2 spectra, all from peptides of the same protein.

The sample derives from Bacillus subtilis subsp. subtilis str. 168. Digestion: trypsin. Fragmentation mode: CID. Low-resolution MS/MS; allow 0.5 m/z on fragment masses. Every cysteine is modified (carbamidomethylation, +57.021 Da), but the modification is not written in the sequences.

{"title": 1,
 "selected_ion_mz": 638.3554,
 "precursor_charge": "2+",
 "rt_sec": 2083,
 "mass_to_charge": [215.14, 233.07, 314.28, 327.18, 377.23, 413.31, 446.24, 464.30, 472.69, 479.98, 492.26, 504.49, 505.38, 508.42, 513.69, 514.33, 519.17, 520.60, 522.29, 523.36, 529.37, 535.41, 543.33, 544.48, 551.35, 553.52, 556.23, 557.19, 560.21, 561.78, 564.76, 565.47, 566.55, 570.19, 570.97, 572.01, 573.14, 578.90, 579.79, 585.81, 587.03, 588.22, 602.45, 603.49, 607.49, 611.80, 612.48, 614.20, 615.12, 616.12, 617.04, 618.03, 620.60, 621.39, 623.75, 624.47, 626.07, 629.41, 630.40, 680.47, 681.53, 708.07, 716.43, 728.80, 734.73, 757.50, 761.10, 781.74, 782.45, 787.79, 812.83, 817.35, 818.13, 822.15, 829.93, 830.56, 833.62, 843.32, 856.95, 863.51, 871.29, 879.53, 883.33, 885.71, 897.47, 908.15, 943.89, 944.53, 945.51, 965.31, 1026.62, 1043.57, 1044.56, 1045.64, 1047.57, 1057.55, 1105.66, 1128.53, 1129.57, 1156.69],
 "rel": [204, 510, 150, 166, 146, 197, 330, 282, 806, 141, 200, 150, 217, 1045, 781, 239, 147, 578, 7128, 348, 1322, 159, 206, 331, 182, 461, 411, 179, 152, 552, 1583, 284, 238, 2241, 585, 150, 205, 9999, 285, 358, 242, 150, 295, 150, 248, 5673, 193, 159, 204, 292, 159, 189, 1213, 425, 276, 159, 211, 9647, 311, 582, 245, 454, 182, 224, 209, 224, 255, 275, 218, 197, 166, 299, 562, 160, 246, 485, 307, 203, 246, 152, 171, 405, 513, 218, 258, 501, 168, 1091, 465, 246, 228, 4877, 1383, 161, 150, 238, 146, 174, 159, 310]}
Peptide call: AVIERFNNVLT, very strong, 99%
Peaks accounted for: 215.14 is y2-H2O, 233.07 is y2, 446.24 is y4, 472.69 is b8^2+, 522.29 is b9^2+, 543.33 is y5-NH3, 570.19 is b10-H2O^2+ or b10-NH3^2+, 578.90 is b10^2+, 629.41 is p-H2O^2+, 830.56 is b7, 944.53 is b8, 945.51 is b8 isotope, 1026.62 is b9-NH3, 1043.57 is b9, 1044.56 is b9 isotope, 1156.69 is b10

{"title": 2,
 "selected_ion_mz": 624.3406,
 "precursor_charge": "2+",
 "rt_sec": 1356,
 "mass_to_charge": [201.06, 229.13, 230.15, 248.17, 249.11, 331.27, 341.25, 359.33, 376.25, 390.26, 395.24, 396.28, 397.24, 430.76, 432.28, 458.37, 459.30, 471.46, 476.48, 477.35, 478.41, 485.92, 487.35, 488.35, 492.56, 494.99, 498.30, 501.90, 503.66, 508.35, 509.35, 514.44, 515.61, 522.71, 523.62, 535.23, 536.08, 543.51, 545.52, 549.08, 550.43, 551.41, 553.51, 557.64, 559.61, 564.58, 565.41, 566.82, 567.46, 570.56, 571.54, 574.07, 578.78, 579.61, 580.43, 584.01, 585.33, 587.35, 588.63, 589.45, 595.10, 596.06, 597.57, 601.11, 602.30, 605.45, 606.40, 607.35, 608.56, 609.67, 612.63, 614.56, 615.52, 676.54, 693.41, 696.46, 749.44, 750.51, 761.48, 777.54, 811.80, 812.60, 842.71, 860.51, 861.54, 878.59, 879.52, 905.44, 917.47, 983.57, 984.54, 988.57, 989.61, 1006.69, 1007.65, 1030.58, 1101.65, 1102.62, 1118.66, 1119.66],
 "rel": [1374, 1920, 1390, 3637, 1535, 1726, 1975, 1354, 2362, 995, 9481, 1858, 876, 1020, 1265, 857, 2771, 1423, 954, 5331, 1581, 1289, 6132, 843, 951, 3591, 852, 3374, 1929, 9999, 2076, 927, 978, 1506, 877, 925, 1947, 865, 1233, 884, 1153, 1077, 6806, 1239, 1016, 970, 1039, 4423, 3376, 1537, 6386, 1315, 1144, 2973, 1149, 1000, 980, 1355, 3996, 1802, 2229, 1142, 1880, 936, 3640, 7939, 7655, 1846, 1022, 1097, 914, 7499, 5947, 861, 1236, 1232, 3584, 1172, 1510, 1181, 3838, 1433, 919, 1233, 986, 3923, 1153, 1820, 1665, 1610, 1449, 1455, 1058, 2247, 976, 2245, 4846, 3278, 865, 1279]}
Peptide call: AAVQEFDRLAK, very strong, 99%
Peaks accounted for: 331.27 is y3, 487.35 is y4, 488.35 is y4 isotope, 553.51 is y9^2+, 602.30 is y5, 749.44 is y6, 750.51 is y6 isotope, 761.48 is b7, 878.59 is y7, 879.52 is y7 isotope, 917.47 is b8, 1006.69 is y8, 1007.65 is y8 isotope, 1030.58 is b9, 1101.65 is b10, 1102.62 is b10 isotope

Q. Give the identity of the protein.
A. Small ribosomal subunit protein bS6 (rpsF, P21468).

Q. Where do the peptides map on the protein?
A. AVIERFNNVLT (21-31), AAVQEFDRLAK (70-80).

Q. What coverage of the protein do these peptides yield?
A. That is 22 of 95 residues, so 23%.